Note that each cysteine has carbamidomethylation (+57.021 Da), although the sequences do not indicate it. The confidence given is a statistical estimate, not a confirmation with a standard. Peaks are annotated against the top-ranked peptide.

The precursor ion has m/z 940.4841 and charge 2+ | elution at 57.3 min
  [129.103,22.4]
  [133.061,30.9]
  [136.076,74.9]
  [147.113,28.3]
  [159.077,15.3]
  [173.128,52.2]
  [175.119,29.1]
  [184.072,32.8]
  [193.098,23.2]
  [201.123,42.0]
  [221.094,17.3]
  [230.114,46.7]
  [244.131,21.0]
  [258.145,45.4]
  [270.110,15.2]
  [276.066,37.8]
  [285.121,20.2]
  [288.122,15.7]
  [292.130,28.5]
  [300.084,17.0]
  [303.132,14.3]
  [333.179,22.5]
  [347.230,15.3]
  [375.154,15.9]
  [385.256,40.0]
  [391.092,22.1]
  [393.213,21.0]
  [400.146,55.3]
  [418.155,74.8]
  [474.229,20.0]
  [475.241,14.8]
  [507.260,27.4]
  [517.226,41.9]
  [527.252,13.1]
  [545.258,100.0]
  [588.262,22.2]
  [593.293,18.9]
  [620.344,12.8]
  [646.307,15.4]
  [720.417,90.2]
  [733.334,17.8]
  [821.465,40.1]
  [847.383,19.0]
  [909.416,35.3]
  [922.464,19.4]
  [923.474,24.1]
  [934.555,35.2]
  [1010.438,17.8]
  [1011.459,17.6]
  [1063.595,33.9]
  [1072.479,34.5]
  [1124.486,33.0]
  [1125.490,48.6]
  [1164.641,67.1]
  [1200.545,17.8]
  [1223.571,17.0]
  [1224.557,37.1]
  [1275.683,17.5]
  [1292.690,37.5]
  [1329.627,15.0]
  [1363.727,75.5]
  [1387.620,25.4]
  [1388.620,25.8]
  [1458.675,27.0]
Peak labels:
175.119	y1
184.072	b2-H2O
285.121	b3-H2O
303.132	b3
385.256	y3
400.146	b4-H2O
418.155	b4
517.226	b5
588.262	b6
720.417	y6
821.465	y7
934.555	y8
1063.595	y9
1164.641	y10
1275.683	y11-NH3
1292.690	y11
1363.727	y12
Candidates: {"(+43.01)-SATDVAQTELTPTHPIR": "highly likely"}
Elemental formula: C79H130N24O29; Share of listed intensity explained: 36%; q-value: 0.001; Order taken from the database: S1-T3, P12-H14, P15-I16

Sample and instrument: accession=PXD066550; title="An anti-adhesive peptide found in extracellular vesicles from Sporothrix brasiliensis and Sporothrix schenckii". Taxon: Sporothrix sp. Proteolytic enzyme: trypsin. Note that the data were acquired on Orbitrap Exploris 480 with HCD fragmentation.